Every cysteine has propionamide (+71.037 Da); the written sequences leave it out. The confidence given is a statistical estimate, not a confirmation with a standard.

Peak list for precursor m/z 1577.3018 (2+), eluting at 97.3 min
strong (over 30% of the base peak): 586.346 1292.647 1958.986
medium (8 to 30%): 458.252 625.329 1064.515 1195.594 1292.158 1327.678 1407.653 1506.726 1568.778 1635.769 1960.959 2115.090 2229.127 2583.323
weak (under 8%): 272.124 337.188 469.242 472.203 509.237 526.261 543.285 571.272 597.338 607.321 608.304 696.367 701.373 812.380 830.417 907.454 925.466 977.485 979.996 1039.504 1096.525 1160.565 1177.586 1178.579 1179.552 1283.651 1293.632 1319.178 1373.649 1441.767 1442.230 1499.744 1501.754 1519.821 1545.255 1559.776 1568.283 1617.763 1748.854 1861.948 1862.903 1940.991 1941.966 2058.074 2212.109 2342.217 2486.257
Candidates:
* GVDLDAPGSINGVPLLEVDLDSFEDKPWR (confident, 99%)
Mods: none | Molecular formula: C141H217N35O47 | Precursor mass error: +7.1 ppm | Intensity explained: 81% | Backbone bonds with an ion: 22 of 28 | Observed mass: 3152.589 Da | Stretches of unproven order: G1-D3, L4-D5, G8-S9, P27-R29
Marked peaks:
y3: 458.252
y4: 586.346
y5: 701.373
y6: 830.417
y7: 977.485
y8: 1064.515
y9: 1179.552
y11: 1407.653
y12: 1506.726
y13: 1635.769
y14: 1748.854
y16: 1958.986
y16²⁺: 979.996
y17: 2058.074
y18: 2115.090
y19: 2229.127
y20: 2342.217
y22: 2486.257
y23: 2583.323
y23²⁺: 1292.158
y24²⁺: 1327.678
b3: 272.124
b6: 571.272
b9: 812.380
b10: 925.466
b11: 1039.504
b12: 1096.525
b13: 1195.594
b14: 1292.647
b19: 1861.948
y13-H2O: 1617.763
y16-H2O: 1940.991
y16-NH3: 1941.966
y19-NH3: 2212.109
y23-NH3²⁺: 1283.651
b10-H2O: 907.454
b13-H2O: 1177.586
b13-NH3: 1178.579
precursor-H2O²⁺: 1568.283
precursor-NH3²⁺: 1568.778
int PGSIN: 469.242
int PGSING: 526.261

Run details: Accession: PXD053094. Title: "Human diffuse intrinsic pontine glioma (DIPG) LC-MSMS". The sample originates from Homo sapiens. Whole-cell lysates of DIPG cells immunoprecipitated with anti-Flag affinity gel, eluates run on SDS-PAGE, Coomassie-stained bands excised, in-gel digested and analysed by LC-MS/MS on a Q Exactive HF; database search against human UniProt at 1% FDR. Sample conditions: material: anti-Flag immunoprecipitate from whole-cell lysate; extract: Flag affinity pull-down, SDS-PAGE gel bands. Proteolysis: trypsin. Mass spectrometer: Q Exactive HF. Fragmentation method: HCD.